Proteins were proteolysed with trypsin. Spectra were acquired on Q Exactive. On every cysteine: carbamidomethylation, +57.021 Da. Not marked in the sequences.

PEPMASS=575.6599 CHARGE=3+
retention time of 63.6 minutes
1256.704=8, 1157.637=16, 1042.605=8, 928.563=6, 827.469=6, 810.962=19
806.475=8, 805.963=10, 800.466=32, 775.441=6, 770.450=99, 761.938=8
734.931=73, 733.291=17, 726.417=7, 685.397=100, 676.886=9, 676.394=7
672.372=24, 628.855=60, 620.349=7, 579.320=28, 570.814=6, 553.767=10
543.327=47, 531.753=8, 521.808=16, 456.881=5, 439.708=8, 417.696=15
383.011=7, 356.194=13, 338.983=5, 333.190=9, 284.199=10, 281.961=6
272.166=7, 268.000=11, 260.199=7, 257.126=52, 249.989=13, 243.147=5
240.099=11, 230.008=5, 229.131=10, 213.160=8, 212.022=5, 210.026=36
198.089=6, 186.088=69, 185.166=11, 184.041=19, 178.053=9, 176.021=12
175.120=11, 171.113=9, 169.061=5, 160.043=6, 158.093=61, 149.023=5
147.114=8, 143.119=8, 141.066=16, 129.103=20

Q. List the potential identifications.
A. {"NAAVLVDNKKEPIGTR": "very strong"}

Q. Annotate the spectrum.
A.
143.119 → int AV-CO
158.093 → a2
169.061 → b2-NH3
171.113 → int AV
175.120 → y1
185.166 → int VL-CO
186.088 → b2
213.160 → int VL
229.131 → a3
240.099 → b3-NH3
243.147 → int NK
257.126 → b3
272.166 → y5++
284.199 → int AVL
333.190 → y3
356.194 → b4
521.808 → y9++
543.327 → y5
579.320 → y10++
628.855 → y11++
672.372 → y6
676.394 → y12-H2O++
676.886 → y12-NH3++
685.397 → y12++
726.417 → y13-NH3++
734.931 → y13++
761.938 → y14-NH3++
770.450 → y14++
800.466 → y7
805.963 → y15++
928.563 → y8
1042.605 → y9
1157.637 → y10
1256.704 → y11

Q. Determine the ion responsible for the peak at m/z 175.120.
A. m/z 175.120 is identified as y1, representing the last residue (R), charge 1+.

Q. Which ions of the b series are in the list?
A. b2, b3 and b4.

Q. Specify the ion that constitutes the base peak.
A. m/z 685.397 represents y12++, namely the last 12 residues (LVDNKKEPIGTR), charge 2+.

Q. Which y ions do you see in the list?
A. y1, y3, y5, y6, y7, y8, y9, y10, y11, y12, y13, y14 and y15.